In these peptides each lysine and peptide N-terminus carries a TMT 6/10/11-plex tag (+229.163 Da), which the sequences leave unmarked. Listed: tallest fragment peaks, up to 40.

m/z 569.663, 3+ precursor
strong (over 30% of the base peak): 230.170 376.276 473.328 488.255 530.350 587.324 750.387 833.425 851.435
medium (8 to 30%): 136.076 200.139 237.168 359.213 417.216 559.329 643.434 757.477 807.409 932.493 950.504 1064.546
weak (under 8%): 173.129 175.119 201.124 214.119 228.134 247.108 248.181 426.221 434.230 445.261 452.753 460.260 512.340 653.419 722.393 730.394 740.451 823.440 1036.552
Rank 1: EEVYTVNIGPK
Match confidence: 99%
Chemical formula: C72[13C]8H129N15[15N]2O23; Backbone bonds with an ion: 10 of 10; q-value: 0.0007; Residues whose order the peaks leave open: none
Marked peaks: [(136.08, "immonium Y"), (173.13, "int(TV-CO)"), (200.14, "int(NI-CO)"), (201.12, "int(TV)"), (214.12, "int(VN)"), (228.13, "int(NI)"), (230.17, "tag ion"), (237.17, "y2++"), (359.21, "b1+"), (376.28, "y1+"), (460.26, "a2+"), (473.33, "y2+"), (488.26, "b2+"), (512.34, "y3-H2O+"), (530.35, "y3+"), (559.33, "a3+"), (587.32, "b3+"), (643.43, "y4+"), (722.39, "a4+"), (740.45, "y5-NH3+"), (750.39, "b4+"), (757.48, "y5+"), (823.44, "a5+"), (833.43, "b5-H2O+"), (851.44, "b5+"), (932.49, "b6-H2O+"), (950.50, "b6+"), (1036.55, "a7+"), (1064.55, "b7+")]

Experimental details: The sample was obtained from Drosophila melanogaster. The study asks how the skeletal muscle proteome of Drosophila changes with age, as part of work on the ubiquitin-conjugating enzyme UBE2D/eff in proteostasis. Thoraces from young (1-week) and old (8-week) male w1118 flies (5 biological replicates each) were TMT-labelled, pooled and fractionated, so every run holds all samples. Peptides were generated by digestion with trypsin. Spectra were acquired by HCD fragmentation; the instrument was Orbitrap Fusion.